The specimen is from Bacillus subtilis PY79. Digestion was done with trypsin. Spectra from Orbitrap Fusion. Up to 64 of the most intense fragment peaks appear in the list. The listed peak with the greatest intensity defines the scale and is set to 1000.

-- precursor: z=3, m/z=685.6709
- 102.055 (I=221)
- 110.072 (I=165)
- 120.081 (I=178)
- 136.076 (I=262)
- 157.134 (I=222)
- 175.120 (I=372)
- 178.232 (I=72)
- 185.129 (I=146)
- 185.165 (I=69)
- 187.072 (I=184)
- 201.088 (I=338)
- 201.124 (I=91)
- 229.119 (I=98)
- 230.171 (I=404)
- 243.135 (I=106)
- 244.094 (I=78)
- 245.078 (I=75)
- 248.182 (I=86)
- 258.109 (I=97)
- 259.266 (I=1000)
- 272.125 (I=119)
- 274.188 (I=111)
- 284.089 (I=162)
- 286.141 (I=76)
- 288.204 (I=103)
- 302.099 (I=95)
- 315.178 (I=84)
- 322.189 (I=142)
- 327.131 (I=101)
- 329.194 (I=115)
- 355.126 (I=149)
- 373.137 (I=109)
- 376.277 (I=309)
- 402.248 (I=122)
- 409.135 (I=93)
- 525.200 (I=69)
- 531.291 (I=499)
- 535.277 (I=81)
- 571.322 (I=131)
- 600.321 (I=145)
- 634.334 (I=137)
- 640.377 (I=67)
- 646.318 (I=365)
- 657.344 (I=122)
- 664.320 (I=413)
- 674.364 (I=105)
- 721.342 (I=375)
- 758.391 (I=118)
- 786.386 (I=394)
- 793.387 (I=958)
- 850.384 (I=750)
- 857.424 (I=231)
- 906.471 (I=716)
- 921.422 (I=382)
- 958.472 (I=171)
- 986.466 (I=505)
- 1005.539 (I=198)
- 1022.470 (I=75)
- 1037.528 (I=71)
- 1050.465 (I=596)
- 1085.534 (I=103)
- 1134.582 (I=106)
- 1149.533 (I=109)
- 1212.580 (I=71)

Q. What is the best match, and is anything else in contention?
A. [TMT6plex]-M[Oxidation]TGEGEAEVIFDEQVR
Confidence in the match: 0.99
Also possible: none

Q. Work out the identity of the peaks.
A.
ion	m/z
y1	175.12
y2	274.19
y3	402.25
y4	531.29
y5	646.32
y6	793.39
y7	906.47
y8	1005.54
y9	1134.58
b3	535.28
b4	664.32
b5	721.34
b6	850.38
b7	921.42
b8	1050.47
b9	1149.53
b4-CH4SO	600.32
b5-CH4SO	657.34
b6-CH4SO	786.39
b7-CH4SO	857.42
b8-CH4SO	986.47
b9-CH4SO	1085.53
a8	1022.47
int GE	187.07
int EA	201.09
int EV-CO	201.12
int EV	229.12
int GEG	244.09
int DE	245.08
int EQ	258.11
int DEQ-H2O	355.13
int DEQ	373.14
imm(E)	102.06
imm(F)	120.08
tag ion	230.17

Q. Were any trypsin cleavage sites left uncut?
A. No site was missed.